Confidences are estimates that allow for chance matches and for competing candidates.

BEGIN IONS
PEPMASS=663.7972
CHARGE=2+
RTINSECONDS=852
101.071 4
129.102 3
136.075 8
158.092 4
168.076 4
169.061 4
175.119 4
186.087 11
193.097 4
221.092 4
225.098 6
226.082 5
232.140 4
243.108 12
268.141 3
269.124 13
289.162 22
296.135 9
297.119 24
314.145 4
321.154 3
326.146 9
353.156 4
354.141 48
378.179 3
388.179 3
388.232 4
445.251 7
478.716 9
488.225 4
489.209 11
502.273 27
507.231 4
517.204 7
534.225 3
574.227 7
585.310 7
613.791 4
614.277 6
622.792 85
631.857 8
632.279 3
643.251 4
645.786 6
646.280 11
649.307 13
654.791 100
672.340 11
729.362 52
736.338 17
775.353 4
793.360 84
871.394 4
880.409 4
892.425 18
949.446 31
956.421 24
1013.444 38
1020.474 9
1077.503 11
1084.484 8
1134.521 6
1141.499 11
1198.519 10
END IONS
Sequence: QGGAGYGSM[Oxidation]GGVGGR
How sure: almost certain, 99%
Calculated mass: 1325.5782 Da
Intensity explained: 79%
Organism: Toxoplasma gondii
Neutral mass: 1325.580 Da
Stretches of unproven order: none
Peak identities: 654.791 = prec-H2O++, 793.360 = y9, 729.362 = y9-CH4SO, 354.141 = b5-NH3, 1013.444 = y11, 949.446 = y11-CH4SO, 502.273 = y6, 297.119 = b4-NH3, 956.421 = y10, 289.162 = y3, 892.425 = y10-CH4SO, 736.338 = y8, 649.307 = y7, 243.108 = b3, 672.340 = y8-CH4SO, 1141.499 = y13, 1077.503 = y13-CH4SO, 186.087 = b2, 1198.519 = y14, 296.135 = b4-H2O, 478.716 = y10++, 1084.484 = y12, 136.075 = imm. Y, 585.310 = y7-CH4SO, 445.251 = y5, 574.227 = b7-NH3, 517.204 = b6-NH3, 1134.521 = y14-CH4SO, 225.098 = b3-H2O, 226.082 = b3-NH3, 101.071 = a1, 232.140 = y2, 314.145 = b4, 193.097 = int(GY-CO), 168.076 = b2-H2O, 221.092 = int(GY), 507.231 = y11++, 388.232 = y4, 775.353 = y9-H2O, 175.119 = y1, 353.156 = b5-H2O, 158.092 = a2, 169.061 = b2-NH3, 534.225 = b6, 388.179 = y9-H2O++, 632.279 = y7-NH3

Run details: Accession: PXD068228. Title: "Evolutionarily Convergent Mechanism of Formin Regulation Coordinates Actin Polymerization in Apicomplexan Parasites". Taxonomy: Toxoplasma gondii ME49. Conditions of this sample: strain: ME49; extract: in-gel tryptic digest. Protease: trypsin. Spectra from Orbitrap Eclipse.